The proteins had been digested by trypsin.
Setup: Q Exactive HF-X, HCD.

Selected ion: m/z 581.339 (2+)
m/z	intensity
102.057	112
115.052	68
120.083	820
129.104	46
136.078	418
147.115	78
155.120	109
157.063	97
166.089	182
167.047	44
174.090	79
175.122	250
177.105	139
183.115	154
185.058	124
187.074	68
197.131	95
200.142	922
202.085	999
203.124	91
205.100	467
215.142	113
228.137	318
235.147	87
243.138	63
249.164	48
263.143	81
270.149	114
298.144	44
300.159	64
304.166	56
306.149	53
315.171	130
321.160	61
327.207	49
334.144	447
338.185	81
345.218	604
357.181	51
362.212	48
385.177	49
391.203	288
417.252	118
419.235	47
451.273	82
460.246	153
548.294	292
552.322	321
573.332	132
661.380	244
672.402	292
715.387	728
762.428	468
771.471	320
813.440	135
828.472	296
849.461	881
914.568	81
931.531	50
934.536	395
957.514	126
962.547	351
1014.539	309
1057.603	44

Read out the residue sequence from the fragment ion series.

The precursor appears at m/z 581.339 with charge 2+; its neutral mass is 1160.663 Da.

Stepping through the y ions from the C-terminus, beginning from water plus a proton (19.018):
y1 147.115: +128.097 = K
y3 345.218: +198.103 = possibly P + T (order not shown)
y4 460.246: +115.028 = D
y5 573.332: +113.086 = L/I
y6 672.402: +99.070 = V
y7 771.471: +99.069 = V
y8 934.536: +163.065 = Y
MH+ exceeds the last y ion by 227.13, corresponding to possibly A + R, or L/I + N, or Q + V (order not shown)

b ions: N-terminus first, starting mass one proton (1.007):
b2 228.137: +227.130 = possibly A + R, or L/I + N, or Q + V (order not shown)
b3 391.203: +163.066 = Y

From these steps alone: <227.130>YVVLD<198.103>K. Mass does not tell L from I, so L stands for either.

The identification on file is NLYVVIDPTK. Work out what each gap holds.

The gap of 227.130 is NL, calculated 227.127.
The gap of 198.103 is PT, calculated 198.100.
The whole peptide comes to 1160.644 Da, against 1160.663 measured.

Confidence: confident, 99%
Assignments:
ion	m/z
a(2)	200.142
y(3)	345.218
Y immonium	136.078
y(8)	934.536
y(7)	771.471
b(2)	228.137
y(6)	672.402
b(3)	391.203
y(4)	460.246
y(5)	573.332
y(1)	147.115
y(3)-H2O	327.207
YVV internal	362.212
y(1)-H2O	129.104
Likely interfering peptide: FGEIYTIYR (2+, m/z 581.31): y(1) 175.122, b(2) 205.100, b(3) 334.144, y(2) 338.185, y(3) 451.273, y(4) 552.322, y(5) 715.387, y(6) 828.472, y(7) 957.514, y(8) 1014.539